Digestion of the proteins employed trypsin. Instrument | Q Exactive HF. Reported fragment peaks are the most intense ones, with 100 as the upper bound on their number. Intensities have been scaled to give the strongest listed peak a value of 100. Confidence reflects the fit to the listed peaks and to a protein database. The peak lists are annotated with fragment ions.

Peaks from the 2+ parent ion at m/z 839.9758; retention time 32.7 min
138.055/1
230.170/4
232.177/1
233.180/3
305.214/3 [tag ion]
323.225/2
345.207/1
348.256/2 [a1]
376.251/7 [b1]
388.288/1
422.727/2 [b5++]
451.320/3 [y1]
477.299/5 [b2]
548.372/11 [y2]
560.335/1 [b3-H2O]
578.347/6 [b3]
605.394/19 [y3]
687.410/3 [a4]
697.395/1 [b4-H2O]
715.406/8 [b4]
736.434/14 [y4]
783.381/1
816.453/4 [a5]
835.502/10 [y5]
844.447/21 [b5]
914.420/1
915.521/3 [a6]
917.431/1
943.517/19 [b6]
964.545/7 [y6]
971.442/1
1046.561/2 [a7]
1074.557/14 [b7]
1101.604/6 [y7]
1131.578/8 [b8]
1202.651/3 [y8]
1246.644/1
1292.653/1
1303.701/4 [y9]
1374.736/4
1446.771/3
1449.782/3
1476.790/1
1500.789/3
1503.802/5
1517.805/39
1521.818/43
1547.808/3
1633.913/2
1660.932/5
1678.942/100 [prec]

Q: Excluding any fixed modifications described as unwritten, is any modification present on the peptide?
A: Yes. The peptide carries the following: a TMTpro tag on the N-terminus and a TMTpro tag on K10.

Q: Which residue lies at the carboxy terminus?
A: Lysine, i.e. K.

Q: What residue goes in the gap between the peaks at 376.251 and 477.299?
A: Gap 101.048: threonine (T), residue mass 101.048.

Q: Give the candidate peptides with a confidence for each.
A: {"[TMTpro]-ATTHEVMGPK[TMTpro]": "99%"}

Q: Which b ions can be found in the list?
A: b1, b2, b3, b4, b5, b6, b7 and b8.

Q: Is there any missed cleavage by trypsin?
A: No.

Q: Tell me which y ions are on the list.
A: y1, y2, y3, y4, y5, y6, y7, y8 and y9.

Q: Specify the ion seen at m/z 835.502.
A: The annotation at m/z 835.502 is y5, which stands for the last 5 residues (VMGPK), charge 1+.